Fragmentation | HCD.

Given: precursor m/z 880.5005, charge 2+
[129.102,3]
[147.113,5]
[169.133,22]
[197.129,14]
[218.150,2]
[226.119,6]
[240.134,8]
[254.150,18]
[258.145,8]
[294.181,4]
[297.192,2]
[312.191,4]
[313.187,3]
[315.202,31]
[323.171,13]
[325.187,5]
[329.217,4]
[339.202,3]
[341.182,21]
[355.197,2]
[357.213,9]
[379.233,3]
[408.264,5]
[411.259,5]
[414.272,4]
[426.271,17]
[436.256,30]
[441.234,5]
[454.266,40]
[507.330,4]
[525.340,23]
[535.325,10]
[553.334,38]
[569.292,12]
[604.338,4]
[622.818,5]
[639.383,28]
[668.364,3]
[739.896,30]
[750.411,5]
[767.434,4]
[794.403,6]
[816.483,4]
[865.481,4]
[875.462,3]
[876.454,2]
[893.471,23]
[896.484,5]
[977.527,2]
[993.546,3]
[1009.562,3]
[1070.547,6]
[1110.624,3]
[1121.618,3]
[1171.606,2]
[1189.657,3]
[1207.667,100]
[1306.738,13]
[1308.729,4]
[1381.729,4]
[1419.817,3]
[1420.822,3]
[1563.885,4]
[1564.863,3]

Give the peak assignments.
y1 +K at 147.113 | y2 +A at 218.150 | y3 +P at 315.202 | y4 +V at 414.272 | y6 +PQ at 639.383 | y7 +Q at 767.434 | y8 +E at 896.484 | y9 +L at 1009.562 | y10 +T at 1110.624 | y11 +P at 1207.667 | y11++ at 604.338 | y12 +V at 1306.738 | y13 +L at 1419.817 | y15 +GS at 1563.885 | b2 +PV at 197.129 | b3 +G at 254.150 | b4 +S at 341.182 | b5 +L at 454.266 | b6 +V at 553.334 | b11 at 1121.618 | y1-H2O at 129.102 | y3-H2O at 297.192 | y7-NH3 at 750.411 | y11-H2O at 1189.657 | b4-H2O at 323.171 | b5-H2O at 436.256 | b6-H2O at 535.325 | a2 at 169.133 | a4 at 313.187 | a5 at 426.271 | a6 at 525.340 | internal QP at 226.119 | internal GSL-H2O at 240.134 | internal GSL at 258.145 | internal PTL-H2O at 294.181 | internal PTL at 312.191 | internal PQV at 325.187 | internal VGSL at 357.213 | internal LVPT at 411.259 | internal PTLE at 441.234 | internal PTLEQ at 569.292 | y13 M+1 at 1420.822

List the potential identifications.
PVGSLVPTLEQPQVPAK - secure

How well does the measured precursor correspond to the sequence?
The mass error is -0.9 ppm, as the calculated m/z is 880.5013.

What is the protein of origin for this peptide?
Killer cell lectin-like receptor subfamily G member 2 (KLRG2, A4D1S0), residues 21 to 37.

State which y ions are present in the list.
y1, y2, y3, y4, y6, y7, y8, y9, y10, y11, y12, y13 and y15.